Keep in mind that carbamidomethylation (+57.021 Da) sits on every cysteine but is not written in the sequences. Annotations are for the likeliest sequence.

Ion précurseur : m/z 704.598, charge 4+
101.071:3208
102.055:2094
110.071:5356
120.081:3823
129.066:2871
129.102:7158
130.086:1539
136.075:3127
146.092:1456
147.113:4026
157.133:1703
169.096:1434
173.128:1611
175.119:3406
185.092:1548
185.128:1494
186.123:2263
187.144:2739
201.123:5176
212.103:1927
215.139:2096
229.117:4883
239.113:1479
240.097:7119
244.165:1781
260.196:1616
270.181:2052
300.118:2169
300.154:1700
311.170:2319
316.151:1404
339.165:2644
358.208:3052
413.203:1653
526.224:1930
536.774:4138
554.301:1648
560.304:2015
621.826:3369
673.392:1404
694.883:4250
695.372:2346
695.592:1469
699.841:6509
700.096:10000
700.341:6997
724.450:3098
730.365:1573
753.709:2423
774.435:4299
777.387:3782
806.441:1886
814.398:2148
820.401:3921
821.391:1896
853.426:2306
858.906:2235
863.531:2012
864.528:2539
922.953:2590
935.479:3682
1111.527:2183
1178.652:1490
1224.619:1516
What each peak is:
mz,ion
175.12,y1 +R
806.44,y6
935.48,y7 +E
536.77,y8++ +H
621.83,y10++ +GL
858.91,y14++
922.95,y15++ +K
753.71,y19+++
777.39,y20+++ +A
820.40,y21+++ +E
853.43,y22+++ +V
239.11,b2-H2O
240.10,b2-NH3
339.17,b3-NH3
101.07,a1
699.84,prec-H2O++++
700.10,prec-NH3++++
187.14,int. TI-CO
201.12,int. VE-CO
215.14,int. TI
229.12,int. VE
300.15,int. VEA
102.06,imm E
110.07,imm H
120.08,imm F
700.34,prec-NH3++++ iso1
Candidates:
1) QQVEAAETIKEETDGLHEELEFIR isolated at M+1, 90%
PTMs: none
Chemical formula: C121H192N32O45
Explained intensity: 54%
Bonds covered: 11 of 23
Protein match: Microtubule-actin cross-linking factor 1, isoforms 6/7 (MACF1, O94854)
Location: 2169-2192
Organism: Homo sapiens
Residues the ladder does not order: A6-I9, E11-D14, G15-L16, E19-I23

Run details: Sample species: Homo sapiens. The sample: material: cell line; strain: TYKNUCP. Peptides were produced with trypsin as the protease. MS2 fragmentation method: HCD.